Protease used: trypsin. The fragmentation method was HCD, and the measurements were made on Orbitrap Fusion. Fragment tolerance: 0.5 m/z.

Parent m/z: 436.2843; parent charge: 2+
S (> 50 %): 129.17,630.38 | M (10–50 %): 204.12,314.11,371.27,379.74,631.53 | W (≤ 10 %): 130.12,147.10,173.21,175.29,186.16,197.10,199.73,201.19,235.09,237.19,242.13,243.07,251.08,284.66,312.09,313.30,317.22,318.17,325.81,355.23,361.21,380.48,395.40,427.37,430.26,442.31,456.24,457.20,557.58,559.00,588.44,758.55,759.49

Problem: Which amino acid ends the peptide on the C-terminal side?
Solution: K (lysine).

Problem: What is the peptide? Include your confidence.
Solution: LKAEIIGK [0.99]

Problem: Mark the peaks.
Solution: 147.10 is y(1)+, 204.12 is y(2)+, 317.22 is y(3)+, 430.26 is y(4)+, 630.38 is y(6)+, 758.55 is y(7)+, 379.74 is y(7)++, 242.13 is b(2)+, 313.30 is b(3)+, 442.31 is b(4)+, 129.17 is y(1)-H2O+, 186.16 is y(2)-H2O+, 427.37 is parent-H2O++, 631.53 is y(6)+ isotope, 759.49 is y(7)+ isotope

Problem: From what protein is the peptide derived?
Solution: Probable periplasmic serine endoprotease DegP-like (KEC54_14970, A0AAX3W8X0), residues 156 to 163 (not unique: other genes encoding it, 2).

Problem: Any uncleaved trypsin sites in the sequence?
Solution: missed=1; after K2.